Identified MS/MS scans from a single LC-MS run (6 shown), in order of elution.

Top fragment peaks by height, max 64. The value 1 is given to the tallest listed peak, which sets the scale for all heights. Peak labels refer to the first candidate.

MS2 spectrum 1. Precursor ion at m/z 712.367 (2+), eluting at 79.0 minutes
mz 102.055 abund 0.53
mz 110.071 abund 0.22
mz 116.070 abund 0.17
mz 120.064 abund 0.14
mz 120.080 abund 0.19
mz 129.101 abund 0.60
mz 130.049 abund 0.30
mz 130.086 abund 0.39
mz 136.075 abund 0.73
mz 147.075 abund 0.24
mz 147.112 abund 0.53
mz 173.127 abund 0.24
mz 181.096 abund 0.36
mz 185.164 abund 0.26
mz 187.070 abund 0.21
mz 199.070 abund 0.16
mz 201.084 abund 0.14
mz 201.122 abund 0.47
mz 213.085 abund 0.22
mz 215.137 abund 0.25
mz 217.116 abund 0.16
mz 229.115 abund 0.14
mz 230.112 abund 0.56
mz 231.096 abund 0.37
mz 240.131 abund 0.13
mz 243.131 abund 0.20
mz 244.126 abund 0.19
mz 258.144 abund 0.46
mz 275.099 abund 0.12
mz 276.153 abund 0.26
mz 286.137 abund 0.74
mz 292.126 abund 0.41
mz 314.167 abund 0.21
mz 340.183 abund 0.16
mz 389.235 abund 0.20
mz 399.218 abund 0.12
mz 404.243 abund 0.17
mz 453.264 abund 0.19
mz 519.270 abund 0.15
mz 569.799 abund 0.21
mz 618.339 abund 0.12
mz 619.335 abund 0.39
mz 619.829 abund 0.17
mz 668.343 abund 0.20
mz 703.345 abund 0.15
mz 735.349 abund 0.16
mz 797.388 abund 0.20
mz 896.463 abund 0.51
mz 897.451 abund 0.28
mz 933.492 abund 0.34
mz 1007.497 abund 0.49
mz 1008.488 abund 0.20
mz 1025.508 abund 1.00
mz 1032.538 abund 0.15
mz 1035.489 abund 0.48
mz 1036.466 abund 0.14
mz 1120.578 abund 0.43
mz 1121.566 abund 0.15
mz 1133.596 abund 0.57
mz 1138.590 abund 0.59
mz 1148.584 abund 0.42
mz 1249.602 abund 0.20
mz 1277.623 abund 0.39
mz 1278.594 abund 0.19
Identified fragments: 102.055 is imm(E); 129.101 is y1-H2O; 130.086 is y1-NH3; 147.112 is y1; 173.127 is int(TV-CO); 187.070 is b2; 201.122 is int(TV); 215.137 is int(IE-CO); 229.115 is int(EV); 243.131 is int(IE); 258.144 is a3; 276.153 is y2; 286.137 is b3; 389.235 is y3; 399.218 is b4; 569.799 is y10^2; 619.335 is y11^2; 797.388 is y7; 896.463 is y8; 1007.497 is y9-H2O; 1008.488 is y9-NH3; 1025.508 is y9; 1035.489 is b10; 1120.578 is y10-H2O; 1121.566 is y10-NH3; 1138.590 is y10; 1148.584 is b11; 1277.623 is b12
Proposed peptides: {"ADVIEVEGTVLEK + a sodium ion in place of a proton (+21.982 Da) (site open)": "90%"}

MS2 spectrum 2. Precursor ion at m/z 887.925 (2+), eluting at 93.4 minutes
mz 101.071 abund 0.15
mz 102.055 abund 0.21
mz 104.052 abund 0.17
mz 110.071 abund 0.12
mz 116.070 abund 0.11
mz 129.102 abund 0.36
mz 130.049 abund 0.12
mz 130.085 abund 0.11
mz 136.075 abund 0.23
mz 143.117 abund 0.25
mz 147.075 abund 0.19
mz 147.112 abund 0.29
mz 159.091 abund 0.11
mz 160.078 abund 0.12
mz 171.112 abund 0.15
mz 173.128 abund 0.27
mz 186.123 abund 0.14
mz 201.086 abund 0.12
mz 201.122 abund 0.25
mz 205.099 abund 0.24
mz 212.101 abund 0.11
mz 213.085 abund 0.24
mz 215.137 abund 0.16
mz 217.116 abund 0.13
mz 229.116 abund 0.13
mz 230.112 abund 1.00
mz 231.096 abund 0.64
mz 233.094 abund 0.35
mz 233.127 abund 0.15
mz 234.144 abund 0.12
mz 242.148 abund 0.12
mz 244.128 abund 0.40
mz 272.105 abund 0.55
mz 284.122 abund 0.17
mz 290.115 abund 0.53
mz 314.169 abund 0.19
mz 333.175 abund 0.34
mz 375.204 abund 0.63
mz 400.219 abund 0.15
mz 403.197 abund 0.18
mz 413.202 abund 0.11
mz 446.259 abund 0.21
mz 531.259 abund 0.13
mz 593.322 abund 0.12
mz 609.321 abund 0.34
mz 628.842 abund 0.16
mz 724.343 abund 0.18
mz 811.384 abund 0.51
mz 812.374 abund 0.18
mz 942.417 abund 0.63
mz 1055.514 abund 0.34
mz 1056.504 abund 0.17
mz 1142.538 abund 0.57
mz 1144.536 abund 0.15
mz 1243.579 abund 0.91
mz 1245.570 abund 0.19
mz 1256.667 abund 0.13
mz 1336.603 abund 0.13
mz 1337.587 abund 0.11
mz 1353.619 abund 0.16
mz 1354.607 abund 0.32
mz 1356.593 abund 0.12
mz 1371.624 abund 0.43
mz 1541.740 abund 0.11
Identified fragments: 101.071 is imm(Q); 102.055 is imm(E); 104.052 is imm(M); 129.102 is y1-H2O; 130.085 is y1-NH3; 136.075 is imm(Y); 143.117 is int(GI-CO); 147.112 is y1; 171.112 is int(GI); 173.128 is int(SL-CO); 201.122 is int(SL); 205.099 is a2; 212.101 is int(QT-H2O); 230.112 is int(QT); 233.094 is b2; 242.148 is int(IQ); 272.105 is b3-H2O; 290.115 is b3; 333.175 is y3; 375.204 is a4; 400.219 is int(TGIQ); 403.197 is b4; 446.259 is y4; 531.259 is b5; 609.321 is y5; 724.343 is y6; 811.384 is y7; 942.417 is y8; 1055.514 is y9; 1142.538 is y10; 1243.579 is y11; 1353.619 is y12-H2O; 1354.607 is y12-NH3; 1371.624 is y12; 1541.740 is y14
Proposed peptides: {"MTGIQTSLMSDYLGEK picked at isotope +1": "99%"}
Molecular formula: C75H124N18O27S2; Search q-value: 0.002; Residues the ladder does not order: M1-T2, G14-E15

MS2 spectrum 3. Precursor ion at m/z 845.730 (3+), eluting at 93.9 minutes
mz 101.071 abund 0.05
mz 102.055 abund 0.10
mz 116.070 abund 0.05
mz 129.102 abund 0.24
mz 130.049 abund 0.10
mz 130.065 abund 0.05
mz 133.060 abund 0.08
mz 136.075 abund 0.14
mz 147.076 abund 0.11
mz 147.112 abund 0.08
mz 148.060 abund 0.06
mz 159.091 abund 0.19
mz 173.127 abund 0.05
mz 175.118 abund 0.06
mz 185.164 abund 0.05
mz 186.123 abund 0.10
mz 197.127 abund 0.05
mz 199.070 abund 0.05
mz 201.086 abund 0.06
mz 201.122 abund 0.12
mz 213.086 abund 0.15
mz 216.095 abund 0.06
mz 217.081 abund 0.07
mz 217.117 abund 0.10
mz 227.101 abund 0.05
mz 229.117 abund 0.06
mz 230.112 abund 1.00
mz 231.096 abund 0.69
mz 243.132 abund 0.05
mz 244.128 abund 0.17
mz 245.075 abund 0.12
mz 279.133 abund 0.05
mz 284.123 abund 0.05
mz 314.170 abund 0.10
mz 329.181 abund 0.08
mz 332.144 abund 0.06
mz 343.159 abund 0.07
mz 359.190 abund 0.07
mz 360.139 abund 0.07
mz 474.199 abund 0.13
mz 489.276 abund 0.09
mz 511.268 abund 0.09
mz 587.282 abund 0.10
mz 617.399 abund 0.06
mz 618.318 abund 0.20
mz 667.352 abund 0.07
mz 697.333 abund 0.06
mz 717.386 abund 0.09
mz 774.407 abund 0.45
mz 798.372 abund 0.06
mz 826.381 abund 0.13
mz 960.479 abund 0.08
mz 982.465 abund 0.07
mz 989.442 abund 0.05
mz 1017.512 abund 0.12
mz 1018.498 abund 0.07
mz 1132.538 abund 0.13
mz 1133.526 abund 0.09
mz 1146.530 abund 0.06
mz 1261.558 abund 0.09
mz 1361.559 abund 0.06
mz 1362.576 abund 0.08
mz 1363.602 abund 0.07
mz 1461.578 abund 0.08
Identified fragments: 101.071 is imm(Q); 102.055 is imm(E); 129.102 is a2; 136.075 is imm(Y); 159.091 is imm(W); 175.118 is y1; 489.276 is y4; 511.268 is int(PYHI); 618.318 is y5; 667.352 is b6; 717.386 is y6; 774.407 is y7; 826.381 is y20^3; 960.479 is y8; 982.465 is b8; 1017.512 is y9; 1132.538 is y10
Proposed peptides: {"GVPYHIWEYQEN(+0.98)GWGVETNVR picked at isotope +1": "90%"}
Molecular formula: C116H160N30O35; Residues the ladder does not order: V2-I6, W7-E8, Y9-E11, T18-V20

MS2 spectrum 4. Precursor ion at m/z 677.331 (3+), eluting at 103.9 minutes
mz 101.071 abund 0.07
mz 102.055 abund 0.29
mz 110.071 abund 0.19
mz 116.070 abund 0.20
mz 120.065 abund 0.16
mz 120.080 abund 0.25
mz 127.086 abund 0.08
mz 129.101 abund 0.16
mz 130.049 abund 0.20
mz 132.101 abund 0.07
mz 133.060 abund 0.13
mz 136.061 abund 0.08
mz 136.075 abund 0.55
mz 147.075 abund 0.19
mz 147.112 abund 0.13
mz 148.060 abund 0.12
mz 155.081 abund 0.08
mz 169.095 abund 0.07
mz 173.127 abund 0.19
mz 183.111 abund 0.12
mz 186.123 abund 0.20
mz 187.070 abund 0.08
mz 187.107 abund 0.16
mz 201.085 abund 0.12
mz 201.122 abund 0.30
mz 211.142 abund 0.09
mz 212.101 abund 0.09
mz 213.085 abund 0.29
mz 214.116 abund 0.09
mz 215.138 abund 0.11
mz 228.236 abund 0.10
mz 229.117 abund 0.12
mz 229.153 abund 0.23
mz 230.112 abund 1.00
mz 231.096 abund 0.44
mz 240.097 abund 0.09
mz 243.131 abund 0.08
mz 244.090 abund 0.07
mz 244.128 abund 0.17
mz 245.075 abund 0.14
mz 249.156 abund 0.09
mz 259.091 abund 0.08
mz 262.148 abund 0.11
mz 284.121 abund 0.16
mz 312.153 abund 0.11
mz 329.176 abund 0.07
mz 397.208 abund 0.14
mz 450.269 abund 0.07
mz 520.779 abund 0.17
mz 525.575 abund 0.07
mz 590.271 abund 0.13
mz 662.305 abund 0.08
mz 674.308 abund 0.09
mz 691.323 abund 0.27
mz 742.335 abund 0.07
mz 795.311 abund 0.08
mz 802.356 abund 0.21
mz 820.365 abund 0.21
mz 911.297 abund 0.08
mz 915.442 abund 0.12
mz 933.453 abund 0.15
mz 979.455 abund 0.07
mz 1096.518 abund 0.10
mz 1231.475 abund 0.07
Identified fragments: 101.071 is a2; 102.055 is imm(E); 129.101 is y1-H2O; 136.075 is imm(Y); 147.112 is y1; 590.271 is y5; 662.305 is b6; 674.308 is y6-NH3; 691.323 is y6; 802.356 is y7-H2O; 820.365 is y7; 915.442 is b9-H2O; 933.453 is b9; 979.455 is y17^2; 1096.518 is b10
Proposed peptides: {"AGYEQLASLYLETADQEK picked at isotope +1": "90%"}
Molecular formula: C89H137N21O33; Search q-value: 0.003; Residues the ladder does not order: G2-L6, A7-L9, A14-E17

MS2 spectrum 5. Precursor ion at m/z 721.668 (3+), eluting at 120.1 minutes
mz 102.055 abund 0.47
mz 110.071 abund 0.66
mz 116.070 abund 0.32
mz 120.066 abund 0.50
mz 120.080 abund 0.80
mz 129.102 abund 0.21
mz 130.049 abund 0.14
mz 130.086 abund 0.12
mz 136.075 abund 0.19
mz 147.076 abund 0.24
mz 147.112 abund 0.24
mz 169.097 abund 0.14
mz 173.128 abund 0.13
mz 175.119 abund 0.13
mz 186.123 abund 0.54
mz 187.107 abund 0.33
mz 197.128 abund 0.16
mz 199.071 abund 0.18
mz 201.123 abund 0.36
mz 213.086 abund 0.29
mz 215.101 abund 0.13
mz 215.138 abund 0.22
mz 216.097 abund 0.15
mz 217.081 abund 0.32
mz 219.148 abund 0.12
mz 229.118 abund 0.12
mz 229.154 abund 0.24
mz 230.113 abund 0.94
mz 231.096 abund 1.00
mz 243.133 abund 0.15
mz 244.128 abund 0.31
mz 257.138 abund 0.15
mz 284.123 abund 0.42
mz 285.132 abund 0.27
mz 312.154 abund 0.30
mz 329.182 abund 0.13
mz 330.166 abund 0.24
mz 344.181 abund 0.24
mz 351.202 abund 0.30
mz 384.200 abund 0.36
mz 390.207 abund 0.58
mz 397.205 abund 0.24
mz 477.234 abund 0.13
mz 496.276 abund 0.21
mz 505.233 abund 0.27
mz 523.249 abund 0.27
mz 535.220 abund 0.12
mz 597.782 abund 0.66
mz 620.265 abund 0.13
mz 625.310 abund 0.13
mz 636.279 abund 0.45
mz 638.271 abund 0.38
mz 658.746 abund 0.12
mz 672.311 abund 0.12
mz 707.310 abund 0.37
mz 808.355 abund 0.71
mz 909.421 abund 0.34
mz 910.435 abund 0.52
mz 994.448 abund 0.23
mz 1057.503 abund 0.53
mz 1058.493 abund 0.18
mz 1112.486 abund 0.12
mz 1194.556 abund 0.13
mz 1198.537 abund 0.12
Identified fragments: 102.055 is imm(E); 120.080 is imm(F); 175.119 is y1; 199.071 is b2-H2O; 216.097 is int(GSA); 217.081 is b2; 312.154 is b3-H2O; 330.166 is b3; 390.207 is y4; 477.234 is b4; 505.233 is y5; 636.279 is y6; 707.310 is y7; 808.355 is y8; 994.448 is y10; 1198.537 is y12
Proposed peptides: {"DTLFLEDEGFSVTAMDGSAR picked at isotope +2": "99%"}
Molecular formula: C92H141N23O35S; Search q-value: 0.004; Residues the ladder does not order: D1-T2, L5-E8, G9-F10, S11-V12, G17-A19

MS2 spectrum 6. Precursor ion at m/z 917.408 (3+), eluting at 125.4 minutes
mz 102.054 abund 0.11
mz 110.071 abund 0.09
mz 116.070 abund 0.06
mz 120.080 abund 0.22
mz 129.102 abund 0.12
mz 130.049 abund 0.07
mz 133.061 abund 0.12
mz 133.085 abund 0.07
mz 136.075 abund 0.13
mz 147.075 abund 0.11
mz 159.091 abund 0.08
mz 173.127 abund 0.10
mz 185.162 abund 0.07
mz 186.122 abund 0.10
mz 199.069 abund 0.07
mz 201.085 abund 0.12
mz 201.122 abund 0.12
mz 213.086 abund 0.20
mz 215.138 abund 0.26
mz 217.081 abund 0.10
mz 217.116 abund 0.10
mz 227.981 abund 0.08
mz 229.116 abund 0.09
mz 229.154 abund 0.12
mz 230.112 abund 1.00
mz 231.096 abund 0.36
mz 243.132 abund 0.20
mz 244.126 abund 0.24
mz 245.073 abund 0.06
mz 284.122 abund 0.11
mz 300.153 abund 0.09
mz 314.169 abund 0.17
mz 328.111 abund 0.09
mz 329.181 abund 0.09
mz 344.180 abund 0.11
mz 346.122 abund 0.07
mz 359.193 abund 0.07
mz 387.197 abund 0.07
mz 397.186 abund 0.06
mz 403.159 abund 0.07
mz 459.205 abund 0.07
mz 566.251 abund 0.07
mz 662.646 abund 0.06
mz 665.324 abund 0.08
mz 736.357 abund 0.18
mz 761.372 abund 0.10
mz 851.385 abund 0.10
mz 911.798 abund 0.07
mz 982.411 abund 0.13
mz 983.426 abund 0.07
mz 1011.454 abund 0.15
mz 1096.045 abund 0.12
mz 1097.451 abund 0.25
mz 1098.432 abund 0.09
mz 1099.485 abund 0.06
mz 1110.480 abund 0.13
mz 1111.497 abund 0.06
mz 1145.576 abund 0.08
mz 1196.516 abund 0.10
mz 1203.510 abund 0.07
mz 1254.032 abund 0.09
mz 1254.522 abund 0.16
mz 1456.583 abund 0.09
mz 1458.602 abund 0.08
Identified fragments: 102.054 is imm(E); 120.080 is imm(F); 136.075 is imm(Y); 159.091 is imm(W); 215.138 is a2; 243.132 is b2; 344.180 is b3; 403.159 is int(TWD); 566.251 is y4; 665.324 is y5; 736.357 is y6; 851.385 is y7; 1097.451 is y9; 1110.480 is y18^2; 1196.516 is y10; 1203.510 is y19^2; 1254.032 is y20^2
Proposed peptides: {"IETWDYEDLKEMVDMDAVDEFR picked at isotope +1": "99%"}
Molecular formula: C120H177N27O43S2; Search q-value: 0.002; Residues the ladder does not order: I1-E2, D5-M12, D14-M15, D19-R22

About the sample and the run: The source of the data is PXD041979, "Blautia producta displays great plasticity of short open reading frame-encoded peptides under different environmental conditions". The sample originates from Blautia producta ATCC 27340 = DSM 2950. These conditions combined YCFA or BHI medium, different pH values and supplements (yeast extract, short-chain fatty acids or LPS). Full proteomes and low-molecular-weight fractions (after acidic or basic depletion of large proteins) were analysed by bottom-up proteomics, and two conditions were also analysed by top-down proteomics. Cells were lysed by freeze-thaw in guanidine buffer. Large proteins were depleted by ACN precipitation with NaCl/TFA (acidic) or TEAB (basic). Samples were trypsin-digested for bottom-up C18 nanoLC-MS/MS (Q Exactive Plus, DDA HCD) or run intact by top-down C4 LC-FAIMS-MS/MS (Orbitrap Fusion Lumos). Proteins were proteolysed with trypsin. Fragmentation was carried out by HCD.